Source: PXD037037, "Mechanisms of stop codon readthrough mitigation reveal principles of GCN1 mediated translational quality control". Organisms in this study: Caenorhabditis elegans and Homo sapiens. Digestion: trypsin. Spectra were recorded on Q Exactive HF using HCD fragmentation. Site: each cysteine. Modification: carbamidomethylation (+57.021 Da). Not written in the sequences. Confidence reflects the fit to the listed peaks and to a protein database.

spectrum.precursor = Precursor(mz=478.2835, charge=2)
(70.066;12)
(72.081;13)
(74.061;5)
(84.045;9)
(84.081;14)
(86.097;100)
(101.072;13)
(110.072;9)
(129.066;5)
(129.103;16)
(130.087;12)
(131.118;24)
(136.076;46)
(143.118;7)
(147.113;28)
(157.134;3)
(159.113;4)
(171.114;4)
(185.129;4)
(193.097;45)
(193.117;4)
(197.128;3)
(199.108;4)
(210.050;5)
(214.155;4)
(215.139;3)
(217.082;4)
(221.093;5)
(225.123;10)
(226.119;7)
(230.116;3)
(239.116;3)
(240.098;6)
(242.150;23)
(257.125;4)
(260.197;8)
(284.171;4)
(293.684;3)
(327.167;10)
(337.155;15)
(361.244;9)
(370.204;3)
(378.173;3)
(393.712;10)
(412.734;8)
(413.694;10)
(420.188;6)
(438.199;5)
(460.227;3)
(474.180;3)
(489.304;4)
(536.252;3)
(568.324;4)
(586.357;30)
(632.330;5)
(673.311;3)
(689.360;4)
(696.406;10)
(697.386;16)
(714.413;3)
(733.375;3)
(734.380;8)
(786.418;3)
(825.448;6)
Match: IQQPQTIK
P(correct): 99%
Alternative assignments: none
Molecular formula: C42H74N12O13 | Monoisotopic mass: 954.5498 Da | Mass error: +2.7 ppm | Matched intensity: 57% | Bond coverage: 6 of 7 | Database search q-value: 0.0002
Assigned peaks:
(70.066;12) = Imm-P
(72.081;13) = n/a
(74.061;5) = Imm-T
(84.045;9) = Imm-Q-NH3
(84.081;14) = Imm-K-NH3
(86.097;100) = Imm-L/I
(101.072;13) = Imm-Q
(110.072;9) = n/a
(129.066;5) = n/a
(129.103;16) = y1-H2O
(130.087;12) = y1-NH3
(131.118;24) = n/a
(136.076;46) = n/a
(143.118;7) = n/a
(147.113;28) = y1
(157.134;3) = n/a
(159.113;4) = n/a
(171.114;4) = n/a
(185.129;4) = n/a
(193.097;45) = n/a
(193.117;4) = n/a
(197.128;3) = internal TI-H2O
(199.108;4) = n/a
(210.050;5) = n/a
(214.155;4) = a2
(215.139;3) = internal TI
(217.082;4) = n/a
(221.093;5) = n/a
(225.123;10) = b2-NH3
(226.119;7) = internal QP
(230.116;3) = internal QT
(239.116;3) = n/a
(240.098;6) = n/a
(242.150;23) = b2
(257.125;4) = internal QQ
(260.197;8) = y2
(284.171;4) = n/a
(293.684;3) = y5++
(327.167;10) = internal PQT
(337.155;15) = n/a
(361.244;9) = y3
(370.204;3) = b3
(378.173;3) = n/a
(393.712;10) = n/a
(412.734;8) = y7-H2O++
(413.694;10) = n/a
(420.188;6) = n/a
(438.199;5) = n/a
(460.227;3) = n/a
(474.180;3) = n/a
(489.304;4) = y4
(536.252;3) = n/a
(568.324;4) = n/a
(586.357;30) = y5
(632.330;5) = n/a
(673.311;3) = n/a
(689.360;4) = n/a
(696.406;10) = y6-H2O
(697.386;16) = y6-NH3
(714.413;3) = y6
(733.375;3) = n/a
(734.380;8) = n/a
(786.418;3) = n/a
(825.448;6) = y7-NH3